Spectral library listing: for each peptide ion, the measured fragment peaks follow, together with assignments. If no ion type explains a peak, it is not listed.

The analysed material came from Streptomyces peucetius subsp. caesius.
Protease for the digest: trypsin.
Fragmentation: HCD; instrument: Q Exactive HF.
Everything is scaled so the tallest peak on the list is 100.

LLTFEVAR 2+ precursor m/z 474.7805
72.081;14.5 Imm-V
74.061;2.6 Imm-T
84.045;4.6 Imm-E-H2O
86.097;100.0 Imm-L/I
102.055;4.7 Imm-E
112.087;1.3 Imm-R-NH3
120.081;9.0 Imm-F
143.118;10.1 VA-CO internal
158.093;3.1 y(1)-NH3
171.113;1.3 VA internal
175.119;13.4 y(1)
187.144;4.2 LT-CO internal
197.128;1.7 LT-H2O internal
199.181;42.7 a(2)
215.139;4.5 LT internal
221.128;8.5 TF-CO internal
227.175;13.0 b(2)
229.127;1.8 y(2)-NH3
231.113;1.9 TF-H2O internal
246.155;2.8 y(2)
249.123;4.0 TF internal
277.118;1.5 FE internal
310.211;1.8 b(3)-H2O
311.170;2.0 y(5)²⁺
345.225;8.4 y(3)
378.166;3.2 TFE internal
409.231;3.2 y(7)-H2O²⁺
621.337;13.2 y(5)
722.383;30.3 y(6)
817.453;1.6 y(7)-H2O
835.471;2.8 y(7)
P(correct): 99%